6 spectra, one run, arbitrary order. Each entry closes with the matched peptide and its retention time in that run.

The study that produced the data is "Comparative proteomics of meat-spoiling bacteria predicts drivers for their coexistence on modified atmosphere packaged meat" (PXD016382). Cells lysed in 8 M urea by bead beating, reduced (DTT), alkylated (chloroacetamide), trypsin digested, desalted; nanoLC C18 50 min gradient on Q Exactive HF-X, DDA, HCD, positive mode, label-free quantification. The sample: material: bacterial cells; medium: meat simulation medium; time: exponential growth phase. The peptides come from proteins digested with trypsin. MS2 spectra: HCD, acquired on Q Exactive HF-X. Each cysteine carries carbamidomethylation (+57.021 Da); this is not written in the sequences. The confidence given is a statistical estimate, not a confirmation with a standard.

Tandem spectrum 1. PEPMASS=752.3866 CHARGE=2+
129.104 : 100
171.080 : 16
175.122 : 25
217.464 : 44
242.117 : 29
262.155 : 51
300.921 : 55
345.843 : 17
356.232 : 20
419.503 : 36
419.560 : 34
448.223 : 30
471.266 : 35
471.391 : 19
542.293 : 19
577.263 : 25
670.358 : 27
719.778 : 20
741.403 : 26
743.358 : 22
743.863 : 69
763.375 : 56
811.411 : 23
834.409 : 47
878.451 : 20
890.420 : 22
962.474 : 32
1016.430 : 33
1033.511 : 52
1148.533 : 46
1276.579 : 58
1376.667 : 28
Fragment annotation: y1 = 175.122 | y2 = 262.155 | y4 = 448.223 | y5 = 577.263 | y7 = 763.375 | y8 = 834.409 | y9 = 962.474 | y10 = 1033.511 | y11 = 1148.533 | y12 = 1276.579 | b3 = 356.232 | b4 = 471.266 | b5 = 542.293 | b6 = 670.358 | b7 = 741.403 | b8-NH3 = 811.411 | precursor-H2O++ = 743.358 | precursor-NH3++ = 743.863
What it could be:
#1 KVQDAQASVEGESR (confidence 99%)
RT: 24.9 min

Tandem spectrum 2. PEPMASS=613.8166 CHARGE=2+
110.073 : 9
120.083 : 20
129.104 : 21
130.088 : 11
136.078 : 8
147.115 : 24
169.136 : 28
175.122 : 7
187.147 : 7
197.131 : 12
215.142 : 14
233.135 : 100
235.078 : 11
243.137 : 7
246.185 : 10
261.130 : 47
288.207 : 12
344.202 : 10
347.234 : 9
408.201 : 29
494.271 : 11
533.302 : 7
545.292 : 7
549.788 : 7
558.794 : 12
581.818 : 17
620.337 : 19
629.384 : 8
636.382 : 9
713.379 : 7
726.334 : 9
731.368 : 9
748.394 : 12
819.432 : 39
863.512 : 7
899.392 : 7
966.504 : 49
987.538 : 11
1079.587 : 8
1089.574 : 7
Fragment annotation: y1 = 147.115 | y2 = 246.185 | y3 = 347.234 | y5 = 533.302 | y6 = 620.337 | y7 = 748.394 | y8 = 819.432 | y9 = 966.504 | y10 = 1079.587 | b2 = 261.130 | b3 = 408.201 | y1-H2O = 129.104 | y1-NH3 = 130.088 | y7-NH3 = 731.368 | b2-CH4SO = 197.131 | b3-CH4SO = 344.202 | a2 = 233.135 | precursor-CH4SO++ = 581.818 | Imm-F = 120.083
What it could be:
#1 M[+15.9949]LFAQSADTVK (confidence 99%)
RT: 38.6 min

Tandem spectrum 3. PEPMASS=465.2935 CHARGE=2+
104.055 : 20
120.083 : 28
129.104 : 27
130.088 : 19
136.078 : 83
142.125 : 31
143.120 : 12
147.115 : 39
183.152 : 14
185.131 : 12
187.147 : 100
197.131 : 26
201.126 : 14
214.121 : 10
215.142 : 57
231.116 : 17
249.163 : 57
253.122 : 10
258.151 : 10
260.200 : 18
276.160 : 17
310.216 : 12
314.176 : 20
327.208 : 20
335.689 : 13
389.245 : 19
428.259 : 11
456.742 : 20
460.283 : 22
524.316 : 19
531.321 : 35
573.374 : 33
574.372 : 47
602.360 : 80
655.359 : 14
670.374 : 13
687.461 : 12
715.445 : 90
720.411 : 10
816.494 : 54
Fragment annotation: y1 = 147.115 | y2 = 276.160 | y3 = 389.245 | y4 = 460.283 | y5 = 531.321 | y6 = 602.360 | y7 = 715.445 | y8 = 816.494 | b2 = 215.142 | y1-H2O = 129.104 | y1-NH3 = 130.088 | y2-H2O = 258.151 | b2-H2O = 197.131 | b3-H2O = 310.216 | a2 = 187.147 | int IA = 185.131 | int AAA = 214.121 | int ALE = 314.176 | int IAAA = 327.208
What it could be:
#1 ITIAAALEK (confidence 99%)
RT: 44.9 min

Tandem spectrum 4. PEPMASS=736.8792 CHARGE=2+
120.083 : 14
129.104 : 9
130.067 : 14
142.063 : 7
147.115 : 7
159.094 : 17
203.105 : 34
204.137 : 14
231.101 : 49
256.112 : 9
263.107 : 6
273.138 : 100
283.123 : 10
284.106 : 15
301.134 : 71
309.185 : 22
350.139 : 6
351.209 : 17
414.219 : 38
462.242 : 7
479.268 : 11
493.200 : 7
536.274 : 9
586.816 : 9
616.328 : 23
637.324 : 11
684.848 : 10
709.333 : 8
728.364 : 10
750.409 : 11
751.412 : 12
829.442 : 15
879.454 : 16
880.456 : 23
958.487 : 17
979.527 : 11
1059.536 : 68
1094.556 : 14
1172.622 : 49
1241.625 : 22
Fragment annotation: y1 = 147.115 | y2 = 204.137 | y3 = 351.209 | y4 = 479.268 | y5 = 616.328 | y7 = 829.442 | y8 = 958.487 | y9 = 1059.536 | y10 = 1172.622 | y10++ = 586.816 | b2 = 301.134 | b3 = 414.219 | y1-H2O = 129.104 | y4-NH3 = 462.242 | b2-H2O = 283.123 | b2-NH3 = 284.106 | a2 = 273.138 | precursor-NH3++ = 728.364 | Imm-F = 120.083 | Imm-W = 159.094
What it could be:
#1 NWLTENVHQFGK (confidence 99%)
Likely interfering peptide: TEFDVELTSAGSSK (2+, m/z 735.86): b2 = 231.101 | b4 = 493.200 | y6 = 536.274 | y7 = 637.324 | y8 = 750.409 | y9 = 879.454
RT: 47.1 min

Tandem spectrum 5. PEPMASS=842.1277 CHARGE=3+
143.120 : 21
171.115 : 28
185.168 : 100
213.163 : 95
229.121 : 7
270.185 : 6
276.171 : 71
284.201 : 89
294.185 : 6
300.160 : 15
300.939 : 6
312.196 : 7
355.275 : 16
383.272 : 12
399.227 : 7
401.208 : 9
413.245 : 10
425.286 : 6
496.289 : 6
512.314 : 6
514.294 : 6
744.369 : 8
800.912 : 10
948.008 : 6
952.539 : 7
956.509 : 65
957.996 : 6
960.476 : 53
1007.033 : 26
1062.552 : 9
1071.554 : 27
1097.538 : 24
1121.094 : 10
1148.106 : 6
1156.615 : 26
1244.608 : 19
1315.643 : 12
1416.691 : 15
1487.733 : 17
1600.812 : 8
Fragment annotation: y2 = 276.171 | y8 = 960.476 | y9 = 1097.538 | y10 = 1244.608 | y11 = 1315.643 | y12 = 1416.691 | y13 = 1487.733 | y13++ = 744.369 | y14 = 1600.812 | y14++ = 800.912 | y17++ = 956.509 | y18++ = 1007.033 | y19++ = 1071.554 | y20++ = 1121.094 | y21++ = 1156.615 | b2 = 213.163 | b3 = 284.201 | b4 = 383.272 | b5 = 512.314 | b18++ = 952.539 | y19-H2O++ = 1062.552 | a2 = 185.168 | a4 = 355.275 | int VA-CO = 143.120 | int VA = 171.115 | int VE = 229.121 | int VAV = 270.185 | int PTL-H2O = 294.185 | int AVE = 300.160 | int PTL = 312.196 | int VAVE = 399.227 | int AVET = 401.208 | int TPTL = 413.245
What it could be:
#1 IVAVETPTLLATAFHPELTEDTR (confidence 99%)
RT: 59.5 min

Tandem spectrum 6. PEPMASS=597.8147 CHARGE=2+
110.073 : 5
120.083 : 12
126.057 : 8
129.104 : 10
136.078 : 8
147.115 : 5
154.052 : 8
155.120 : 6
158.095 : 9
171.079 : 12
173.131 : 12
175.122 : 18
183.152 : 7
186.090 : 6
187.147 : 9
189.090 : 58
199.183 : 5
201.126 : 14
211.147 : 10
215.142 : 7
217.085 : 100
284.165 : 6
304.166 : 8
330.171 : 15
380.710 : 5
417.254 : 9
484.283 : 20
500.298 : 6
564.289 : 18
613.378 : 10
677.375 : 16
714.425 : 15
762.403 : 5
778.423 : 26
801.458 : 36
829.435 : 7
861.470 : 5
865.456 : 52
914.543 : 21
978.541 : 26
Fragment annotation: y1 = 175.122 | y2 = 304.166 | y3 = 417.254 | y4 = 564.289 | y5 = 677.375 | y6 = 778.423 | y7 = 865.456 | y8 = 978.541 | b2 = 217.085 | b3 = 330.171 | y1-NH3 = 158.095 | y5-CH4SO = 613.378 | y6-CH4SO = 714.425 | y6-H2O++ = 380.710 | y7-CH4SO = 801.458 | y8-CH4SO = 914.543 | a2 = 189.090 | int LS-CO = 173.131 | int TL-CO = 187.147 | int LS = 201.126 | int TL = 215.142
What it could be:
#1 SELSTLM[+15.9949]IER (confidence 99%)
RT: 43.9 min